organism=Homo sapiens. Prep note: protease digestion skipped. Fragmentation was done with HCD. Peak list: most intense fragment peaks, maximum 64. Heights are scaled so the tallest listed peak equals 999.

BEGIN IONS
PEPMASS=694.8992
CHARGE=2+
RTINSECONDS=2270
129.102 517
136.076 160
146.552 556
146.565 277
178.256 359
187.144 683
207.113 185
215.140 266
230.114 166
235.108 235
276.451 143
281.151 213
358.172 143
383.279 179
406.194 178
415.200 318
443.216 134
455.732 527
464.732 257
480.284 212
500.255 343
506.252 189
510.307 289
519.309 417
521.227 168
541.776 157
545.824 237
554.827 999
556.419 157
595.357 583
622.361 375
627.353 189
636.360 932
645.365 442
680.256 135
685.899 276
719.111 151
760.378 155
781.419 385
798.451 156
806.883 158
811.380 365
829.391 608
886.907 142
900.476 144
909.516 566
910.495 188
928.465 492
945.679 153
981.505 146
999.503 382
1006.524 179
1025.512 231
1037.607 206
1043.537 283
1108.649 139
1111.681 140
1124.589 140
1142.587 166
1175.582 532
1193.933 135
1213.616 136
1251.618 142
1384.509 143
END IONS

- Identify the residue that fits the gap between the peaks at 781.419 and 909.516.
  The step is 128.097; lysine (K) has residue mass 128.095 and matches it.

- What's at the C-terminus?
  Valine, V.

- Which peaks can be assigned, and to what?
  281.151: y2; 480.284: y4; 1006.524: y9; 383.279: b3; 595.357: b5; 781.419: b7; 909.516: b8; 1037.607: b9; 519.309: b9^2; 1108.649: b10; 554.827: b10^2; 636.360: b11^2; 510.307: b9-H2O^2; 545.824: b10-H2O^2; 627.353: b11-H2O^2; 685.899: precursor-H2O^2; 136.076: imm. Y

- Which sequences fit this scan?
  {"LIRPDGEKKAYV": "99%"}

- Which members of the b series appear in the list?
  b3, b5, b7, b8, b9, b10 and b11.

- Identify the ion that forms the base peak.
  m/z 554.827 is identified as b10^2, representing the first 10 residues (LIRPDGEKKA), charge 2+.

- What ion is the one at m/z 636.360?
  That peak, m/z 636.360, is b11^2: the first 11 residues (LIRPDGEKKAY), charge 2+.